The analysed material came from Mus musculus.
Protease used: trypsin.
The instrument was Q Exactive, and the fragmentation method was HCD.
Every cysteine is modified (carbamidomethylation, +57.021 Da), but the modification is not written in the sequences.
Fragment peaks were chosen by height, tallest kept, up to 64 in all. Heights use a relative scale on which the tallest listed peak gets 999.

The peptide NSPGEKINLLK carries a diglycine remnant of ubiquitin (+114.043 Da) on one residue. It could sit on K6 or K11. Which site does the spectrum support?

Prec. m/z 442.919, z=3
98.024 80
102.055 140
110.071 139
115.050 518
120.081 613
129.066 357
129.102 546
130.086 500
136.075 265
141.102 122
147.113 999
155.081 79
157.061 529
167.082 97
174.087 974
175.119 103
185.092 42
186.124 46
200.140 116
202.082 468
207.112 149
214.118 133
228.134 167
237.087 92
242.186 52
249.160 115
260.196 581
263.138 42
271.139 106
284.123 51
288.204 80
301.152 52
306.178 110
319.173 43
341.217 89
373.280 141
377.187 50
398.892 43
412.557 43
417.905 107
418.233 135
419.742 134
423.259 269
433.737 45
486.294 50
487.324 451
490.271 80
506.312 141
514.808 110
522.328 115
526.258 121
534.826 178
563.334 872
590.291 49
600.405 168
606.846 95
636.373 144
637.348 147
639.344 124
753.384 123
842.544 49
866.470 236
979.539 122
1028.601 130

The evidence from y1+ at 147.113, y2+ at 260.196 and y5+ at 600.405 fits K6 and not K11. The site is K6, that is, NSPGEK(gg)INLLK.

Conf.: 99%
Marked peaks:
ion	m/z
y1+	147.113
a2+	174.087
y9++	563.334
y2+	260.196
y1-H2O+	129.102
y1-NH3+	130.086
b2+	202.082
y4+	487.324
y5+	600.405
internal IN	228.134
y3+	373.280
immonium E	102.055
y8+	1028.601
internal PGEK(gg)I	639.344
internal PGEK(gg)IN	753.384
internal PGEK(gg)	526.258
internal IN-CO	200.140
y8++	514.808
a3+	271.139
internal SP-H2O	167.082
y10++	606.846
internal INL	341.217
internal PG	155.081
y2-H2O+	242.186
internal PGE	284.123
y7++	486.294
y6+	842.544
internal SP	185.092